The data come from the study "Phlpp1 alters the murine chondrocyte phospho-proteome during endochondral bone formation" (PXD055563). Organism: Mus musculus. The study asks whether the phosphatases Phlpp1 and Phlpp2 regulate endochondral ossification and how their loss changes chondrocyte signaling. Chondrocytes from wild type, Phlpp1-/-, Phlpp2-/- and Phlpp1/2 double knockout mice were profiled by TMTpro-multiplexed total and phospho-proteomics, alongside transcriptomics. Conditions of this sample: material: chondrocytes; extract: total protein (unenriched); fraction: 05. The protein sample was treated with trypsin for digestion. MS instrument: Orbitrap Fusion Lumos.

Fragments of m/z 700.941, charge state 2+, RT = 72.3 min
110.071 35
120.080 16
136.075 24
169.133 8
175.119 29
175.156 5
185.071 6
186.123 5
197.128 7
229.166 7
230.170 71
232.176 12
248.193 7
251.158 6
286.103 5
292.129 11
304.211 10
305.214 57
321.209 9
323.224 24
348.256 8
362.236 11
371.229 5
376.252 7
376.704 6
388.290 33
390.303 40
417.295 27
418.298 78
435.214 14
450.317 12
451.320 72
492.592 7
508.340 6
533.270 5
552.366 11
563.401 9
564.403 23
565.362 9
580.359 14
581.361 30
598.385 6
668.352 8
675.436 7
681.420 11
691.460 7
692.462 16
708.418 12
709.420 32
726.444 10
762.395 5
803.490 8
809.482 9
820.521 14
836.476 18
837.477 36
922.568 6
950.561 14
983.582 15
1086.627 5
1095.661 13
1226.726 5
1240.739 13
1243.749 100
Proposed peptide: [TMTpro]-LYGAQIK[TMTpro], 0.95
Elemental formula: C53[13C]14H111N11[15N]4O16
Calculated mass: 1399.8684 Da
Backbone bonds with an ion: 5 of 6
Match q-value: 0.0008
Species: Mus musculus
Measured neutral mass: 1399.867 Da
Peaks accounted for:
136.08	imm. Y
292.13	int. YGA
305.21	whole tag
390.30	a1
418.30	b1
451.32	y1
564.40	y2
581.36	b2
675.44	y3-17
681.42	a4
692.46	y3
709.42	b4
803.49	y5-17
809.48	a5
820.52	y5
837.48	b5
922.57	a6
950.56	b6
983.58	y6